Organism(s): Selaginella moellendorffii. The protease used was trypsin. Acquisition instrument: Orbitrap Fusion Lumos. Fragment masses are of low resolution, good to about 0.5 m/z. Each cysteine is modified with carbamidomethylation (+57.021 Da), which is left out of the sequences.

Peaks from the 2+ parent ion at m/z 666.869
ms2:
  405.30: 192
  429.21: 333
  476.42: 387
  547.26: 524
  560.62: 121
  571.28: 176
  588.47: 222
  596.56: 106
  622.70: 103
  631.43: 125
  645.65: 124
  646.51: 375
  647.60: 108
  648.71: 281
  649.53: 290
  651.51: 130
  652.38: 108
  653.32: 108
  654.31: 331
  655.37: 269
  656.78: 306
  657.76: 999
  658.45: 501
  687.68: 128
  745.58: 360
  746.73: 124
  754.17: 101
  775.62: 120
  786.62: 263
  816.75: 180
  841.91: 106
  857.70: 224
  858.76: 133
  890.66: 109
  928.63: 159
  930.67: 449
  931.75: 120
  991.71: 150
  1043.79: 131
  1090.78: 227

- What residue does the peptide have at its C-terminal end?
  That is arginine (R).

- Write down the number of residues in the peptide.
  Number of residues: 13.

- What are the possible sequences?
    AAFINAVVAATER | 0.99

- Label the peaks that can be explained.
  405.30 is y3, 476.42 is y4, 547.26 is y5, 588.47 is b6, 631.43 is y12 2+, 646.51 is y6, 647.60 is y6 isotope, 657.76 is p-H2O 2+, 687.68 is b7, 745.58 is y7, 746.73 is y7 isotope, 786.62 is b8, 816.75 is y8, 857.70 is b9, 858.76 is b9 isotope, 928.63 is b10, 930.67 is y9, 931.75 is y9 isotope, 1043.79 is y10

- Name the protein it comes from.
  Pyrroline-5-carboxylate reductase (SELMODRAFT_235312, D8SW34), residues 248 to 260 (not unique: other genes encoding it, 1).

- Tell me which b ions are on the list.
  b6, b7, b8, b9 and b10.

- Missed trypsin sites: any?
  The peptide contains none.